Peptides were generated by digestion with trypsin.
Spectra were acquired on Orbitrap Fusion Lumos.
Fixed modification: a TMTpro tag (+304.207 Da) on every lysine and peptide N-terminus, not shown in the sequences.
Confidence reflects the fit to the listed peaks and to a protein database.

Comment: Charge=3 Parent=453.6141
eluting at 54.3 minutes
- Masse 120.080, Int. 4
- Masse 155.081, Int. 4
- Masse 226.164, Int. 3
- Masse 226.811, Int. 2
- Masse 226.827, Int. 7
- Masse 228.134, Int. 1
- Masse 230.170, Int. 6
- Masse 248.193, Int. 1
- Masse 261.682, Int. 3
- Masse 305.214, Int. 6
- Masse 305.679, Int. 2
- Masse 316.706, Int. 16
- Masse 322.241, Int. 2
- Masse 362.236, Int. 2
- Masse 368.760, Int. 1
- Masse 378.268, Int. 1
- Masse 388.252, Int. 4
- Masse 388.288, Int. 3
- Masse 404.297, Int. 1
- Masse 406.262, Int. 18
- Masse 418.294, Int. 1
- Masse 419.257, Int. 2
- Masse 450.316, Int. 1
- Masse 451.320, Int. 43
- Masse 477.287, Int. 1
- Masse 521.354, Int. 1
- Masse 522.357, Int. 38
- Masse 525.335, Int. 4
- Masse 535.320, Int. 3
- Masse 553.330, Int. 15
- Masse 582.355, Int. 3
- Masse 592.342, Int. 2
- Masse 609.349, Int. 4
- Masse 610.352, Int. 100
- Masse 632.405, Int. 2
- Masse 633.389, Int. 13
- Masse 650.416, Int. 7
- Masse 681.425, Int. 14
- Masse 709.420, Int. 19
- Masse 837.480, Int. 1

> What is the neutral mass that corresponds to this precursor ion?
The m/z less the proton mass (1.00728), all multiplied by 3, is 1357.820 Da.

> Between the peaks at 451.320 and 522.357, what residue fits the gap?
Observed difference: 71.037. Matching residue: alanine (A). Residue mass: 71.037.

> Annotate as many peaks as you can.
451.320 = y(1) +K; 226.164 = y(1)^2; 522.357 = y(2) +A; 261.682 = y(2)^2; 650.416 = y(3) +Q; 477.287 = y(6)^2 +FGV; 406.262 = b(1) +T; 553.330 = b(2) +F; 610.352 = b(3) +G; 709.420 = b(4) +V; 837.480 = b(5) +Q; 632.405 = y(3)-H2O; 633.389 = y(3)-NH3; 535.320 = b(2)-H2O; 592.342 = b(3)-H2O; 378.268 = a(1); 525.335 = a(2); 582.355 = a(3); 681.425 = a(4); 228.134 = int. VQ; 120.080 = imm(F); 305.214 = cleaved tag

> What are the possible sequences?
TFGVQAK (99%)

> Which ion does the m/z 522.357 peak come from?
The m/z 522.357 peak is y(2), meaning the last 2 residues (AK), charge 1+.

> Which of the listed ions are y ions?
y1, y2, y3 and y6.

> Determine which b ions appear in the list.
b1, b2, b3, b4 and b5.

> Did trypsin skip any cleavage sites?
None present.